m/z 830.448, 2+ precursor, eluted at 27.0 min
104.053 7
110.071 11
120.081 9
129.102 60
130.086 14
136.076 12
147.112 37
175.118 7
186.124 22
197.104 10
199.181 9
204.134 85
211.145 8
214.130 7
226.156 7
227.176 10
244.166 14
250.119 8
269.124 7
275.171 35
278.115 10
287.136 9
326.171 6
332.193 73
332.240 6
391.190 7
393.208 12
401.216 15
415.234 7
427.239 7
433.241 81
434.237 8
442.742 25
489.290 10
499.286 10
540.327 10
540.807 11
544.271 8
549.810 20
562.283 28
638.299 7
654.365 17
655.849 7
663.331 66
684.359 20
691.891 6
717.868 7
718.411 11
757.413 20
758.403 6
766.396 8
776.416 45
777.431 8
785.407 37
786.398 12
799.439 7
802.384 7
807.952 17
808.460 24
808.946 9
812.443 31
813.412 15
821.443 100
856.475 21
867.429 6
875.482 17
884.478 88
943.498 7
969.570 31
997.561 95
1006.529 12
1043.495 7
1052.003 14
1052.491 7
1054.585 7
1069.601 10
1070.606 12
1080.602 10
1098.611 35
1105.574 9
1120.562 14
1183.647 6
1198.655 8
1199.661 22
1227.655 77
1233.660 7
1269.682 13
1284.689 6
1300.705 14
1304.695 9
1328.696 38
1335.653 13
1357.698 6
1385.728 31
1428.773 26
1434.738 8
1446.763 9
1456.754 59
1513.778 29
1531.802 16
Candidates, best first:
1) GRAAALNMVITETGAGK (prob. 99%)
Mods: none
Elemental formula: C69H122N22O23S
Theoretical neutral mass: 1658.8774 Da
Intensity explained: 74%
Cleavages seen: 14 of 16
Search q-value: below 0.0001
From protein: Glyceraldehyde-3-phosphate dehydrogenase, type I (Celly_0009, F0REQ2)
Protein positions: 338-354
Species: Cellulophaga lytica
Neutral mass: 1658.881 Da
What each peak is: 104.053 = imm M, 129.102 = y(1)-H2O, 130.086 = y(1)-NH3, 147.112 = y(1), 186.124 = y(2)-H2O, 197.104 = b(2)-NH3, 204.134 = y(2), 214.130 = b(2), 275.171 = y(3), 287.136 = int. TGAG, 332.193 = y(4), 393.208 = b(8)^2+, 415.234 = y(5)-H2O, 427.239 = b(5), 433.241 = y(5), 442.742 = b(9)^2+, 499.286 = b(10)^2+, 540.327 = b(6), 540.807 = b(11)-H2O^2+, 544.271 = y(6)-H2O, 549.810 = b(11)^2+, 562.283 = y(6), 654.365 = b(7), 655.849 = b(13)-H2O^2+, 663.331 = y(7), 684.359 = b(14)-H2O^2+, 757.413 = a(8), 758.403 = y(8)-H2O, 776.416 = y(8), 785.407 = b(8), 821.443 = precursor-H2O^2+, 875.482 = y(9), 884.478 = b(9), 969.570 = a(10), 997.561 = b(10), 1006.529 = y(10), 1080.602 = b(11)-H2O, 1098.611 = b(11), 1120.562 = y(11), 1199.661 = a(12), 1227.655 = b(12), 1233.660 = y(12), 1300.705 = a(13), 1304.695 = y(13), 1328.696 = b(13), 1357.698 = y(14)-H2O, 1385.728 = b(14), 1446.763 = y(15), 1456.754 = b(15), 1513.778 = b(16)

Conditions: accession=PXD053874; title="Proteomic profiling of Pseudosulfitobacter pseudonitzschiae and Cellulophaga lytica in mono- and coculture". The study covers Cellulophaga lytica and Pseudosulfitobacter pseudonitzschiae. Conditions of this sample: material: cells from agar colonies; medium: RMAR agar (1.2% agar). Cleavage enzyme: trypsin. Fragmentation was carried out by HCD, with Orbitrap Exploris 480 as the instrument.